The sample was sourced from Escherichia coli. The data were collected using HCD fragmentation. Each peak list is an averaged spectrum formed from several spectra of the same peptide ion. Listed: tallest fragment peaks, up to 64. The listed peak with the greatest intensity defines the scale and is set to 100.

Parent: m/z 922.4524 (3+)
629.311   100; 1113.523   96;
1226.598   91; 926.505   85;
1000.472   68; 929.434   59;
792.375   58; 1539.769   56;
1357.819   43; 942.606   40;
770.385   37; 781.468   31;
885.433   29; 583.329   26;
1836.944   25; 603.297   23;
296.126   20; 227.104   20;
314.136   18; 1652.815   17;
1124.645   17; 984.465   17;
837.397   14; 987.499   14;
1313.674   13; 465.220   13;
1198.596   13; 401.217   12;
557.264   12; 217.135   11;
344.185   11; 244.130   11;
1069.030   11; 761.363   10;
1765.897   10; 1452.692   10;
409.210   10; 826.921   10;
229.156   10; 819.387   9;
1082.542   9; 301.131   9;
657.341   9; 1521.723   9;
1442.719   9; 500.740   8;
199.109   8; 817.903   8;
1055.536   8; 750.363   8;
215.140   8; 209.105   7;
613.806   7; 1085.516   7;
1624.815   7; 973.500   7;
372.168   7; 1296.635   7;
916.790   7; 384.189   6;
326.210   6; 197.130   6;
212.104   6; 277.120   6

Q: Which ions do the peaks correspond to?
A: 401.22 (y3), 629.31 (y5), 792.38 (y6), 929.43 (y7), 465.22 (y7++), 1000.47 (y8), 500.74 (y8++), 1313.67 (y11), 657.34 (y11++), 1442.72 (y12), 603.30 (b5), 750.36 (b6), 837.40 (b7), 984.47 (b8), 1113.52 (b9), 557.26 (b9++), 1226.60 (b10), 613.81 (b10++), 1452.69 (b12), 1652.82 (b14), 1765.90 (b15), 1836.94 (b16), 987.50 (b17++), 1069.03 (b18++), 384.19 (y3-NH3), 1296.64 (y11-NH3), 819.39 (b7-H2O), 1521.72 (b13-H2O), 761.36 (b13-H2O++), 817.90 (b14-H2O++), 1085.52 (a9), 1198.60 (a10), 1624.82 (a14), 916.79 (precursor-NH3+++), 199.11 (int PE-CO), 209.11 (int AH), 227.10 (int PE), 277.12 (int FE), 296.13 (int PES-H2O), 301.13 (int HY), 314.14 (int PES), 372.17 (int AHY)

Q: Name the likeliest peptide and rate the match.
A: {"MRVTDFSFELPESLIAHYPMPER": 0.99}

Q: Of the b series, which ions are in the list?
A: b5, b6, b7, b8, b9, b10, b12, b14, b15, b16, b17 and b18.